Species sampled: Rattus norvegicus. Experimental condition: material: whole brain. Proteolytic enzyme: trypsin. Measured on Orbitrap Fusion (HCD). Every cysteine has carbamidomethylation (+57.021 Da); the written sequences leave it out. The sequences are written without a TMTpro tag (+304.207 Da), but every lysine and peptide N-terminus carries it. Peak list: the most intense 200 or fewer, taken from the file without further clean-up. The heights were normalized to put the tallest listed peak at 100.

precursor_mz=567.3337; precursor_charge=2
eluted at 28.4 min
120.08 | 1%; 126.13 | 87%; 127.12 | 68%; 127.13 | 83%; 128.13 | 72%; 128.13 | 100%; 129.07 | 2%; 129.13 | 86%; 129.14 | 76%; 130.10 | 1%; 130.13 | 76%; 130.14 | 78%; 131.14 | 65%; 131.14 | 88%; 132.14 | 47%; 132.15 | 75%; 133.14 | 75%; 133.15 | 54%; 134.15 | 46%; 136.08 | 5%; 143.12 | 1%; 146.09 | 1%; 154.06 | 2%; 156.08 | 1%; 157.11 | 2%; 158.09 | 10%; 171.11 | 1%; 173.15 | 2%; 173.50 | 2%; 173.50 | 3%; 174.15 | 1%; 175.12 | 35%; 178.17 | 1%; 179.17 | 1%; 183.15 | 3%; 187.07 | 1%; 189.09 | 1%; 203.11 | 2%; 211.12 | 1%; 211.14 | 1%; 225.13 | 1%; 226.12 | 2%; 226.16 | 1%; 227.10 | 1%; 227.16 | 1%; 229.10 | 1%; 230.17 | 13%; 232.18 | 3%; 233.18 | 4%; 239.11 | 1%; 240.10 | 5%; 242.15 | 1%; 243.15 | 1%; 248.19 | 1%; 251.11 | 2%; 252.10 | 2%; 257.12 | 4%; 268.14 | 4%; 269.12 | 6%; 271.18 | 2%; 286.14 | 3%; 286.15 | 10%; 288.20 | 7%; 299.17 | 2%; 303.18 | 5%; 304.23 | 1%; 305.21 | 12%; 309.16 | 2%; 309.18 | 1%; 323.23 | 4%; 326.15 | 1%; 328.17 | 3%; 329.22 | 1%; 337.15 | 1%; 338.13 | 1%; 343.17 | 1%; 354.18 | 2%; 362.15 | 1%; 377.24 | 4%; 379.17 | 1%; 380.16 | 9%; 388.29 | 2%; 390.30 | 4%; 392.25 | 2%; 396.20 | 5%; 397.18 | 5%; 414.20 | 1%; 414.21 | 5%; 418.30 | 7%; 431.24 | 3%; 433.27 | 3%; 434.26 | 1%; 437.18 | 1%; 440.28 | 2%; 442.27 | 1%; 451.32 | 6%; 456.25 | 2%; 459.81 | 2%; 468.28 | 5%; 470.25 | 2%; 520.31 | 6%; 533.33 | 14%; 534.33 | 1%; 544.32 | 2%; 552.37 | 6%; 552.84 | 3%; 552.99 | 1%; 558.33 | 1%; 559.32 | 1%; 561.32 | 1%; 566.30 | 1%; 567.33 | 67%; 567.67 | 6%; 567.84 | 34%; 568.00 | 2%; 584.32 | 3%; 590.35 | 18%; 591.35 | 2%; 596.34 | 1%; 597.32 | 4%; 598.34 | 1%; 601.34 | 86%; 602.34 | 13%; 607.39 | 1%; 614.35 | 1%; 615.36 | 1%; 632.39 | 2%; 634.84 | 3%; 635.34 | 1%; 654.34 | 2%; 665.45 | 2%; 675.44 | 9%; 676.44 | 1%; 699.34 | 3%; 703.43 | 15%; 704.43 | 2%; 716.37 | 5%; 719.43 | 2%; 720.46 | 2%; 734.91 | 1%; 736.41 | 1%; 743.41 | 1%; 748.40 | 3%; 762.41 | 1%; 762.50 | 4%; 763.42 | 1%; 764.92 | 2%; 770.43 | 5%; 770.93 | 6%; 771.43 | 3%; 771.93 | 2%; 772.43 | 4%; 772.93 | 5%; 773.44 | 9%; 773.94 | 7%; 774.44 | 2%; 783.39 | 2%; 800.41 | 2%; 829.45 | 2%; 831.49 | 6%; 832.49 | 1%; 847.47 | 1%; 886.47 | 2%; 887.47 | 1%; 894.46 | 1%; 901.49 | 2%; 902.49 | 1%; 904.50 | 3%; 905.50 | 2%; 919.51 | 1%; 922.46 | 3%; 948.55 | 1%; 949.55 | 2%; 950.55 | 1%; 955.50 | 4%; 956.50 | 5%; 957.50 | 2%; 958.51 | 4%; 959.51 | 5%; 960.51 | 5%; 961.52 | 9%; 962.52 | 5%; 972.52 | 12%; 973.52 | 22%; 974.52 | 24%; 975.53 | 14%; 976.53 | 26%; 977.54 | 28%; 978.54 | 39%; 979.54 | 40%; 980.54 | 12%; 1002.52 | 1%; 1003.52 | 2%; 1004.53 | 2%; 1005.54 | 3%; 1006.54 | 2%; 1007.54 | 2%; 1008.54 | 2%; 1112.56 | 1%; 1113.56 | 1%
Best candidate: LDGLQQR (confidence 99%)
Intensity explained: 73%
Bonds covered: 6 of 6
Precursor neutral mass: 1132.653 Da
Stretches of unproven order: none
Peak annotations: 175.12 is y1+ +R, 303.18 is y2+ +Q, 431.24 is y3+ +Q, 544.32 is y4+ +L, 601.34 is y5+ +G, 716.37 is y6+ +D, 418.30 is b1+ +L, 533.33 is b2+ +D, 590.35 is b3+ +G, 703.43 is b4+ +L, 831.49 is b5+ +Q, 157.11 is y1-H2O+, 158.09 is y1-NH3+, 286.15 is y2-NH3+, 414.21 is y3-NH3+, 584.32 is y5-NH3+, 699.34 is y6-NH3+, 390.30 is a1+, 675.44 is a4+, 558.33 is parent-H2O++, 567.33 is parent++, 286.14 is internal-DGL, 299.17 is internal-GLQ, 414.20 is internal-DGLQ, 305.21 is tag ion, 126.13 is reporter, 127.12 is reporter, 127.13 is reporter, 128.13 is reporter, 128.13 is reporter, 129.13 is reporter, 129.14 is reporter, 130.13 is reporter, 130.14 is reporter, 131.14 is reporter, 131.14 is reporter, 132.14 is reporter, 132.15 is reporter, 133.14 is reporter, 133.15 is reporter, 134.15 is reporter, 534.33 is b2+ isotope, 567.84 is parent++ isotope, 591.35 is b3+ isotope, 602.34 is y5+ isotope, 676.44 is a4+ isotope, 704.43 is b4+ isotope, 832.49 is b5+ isotope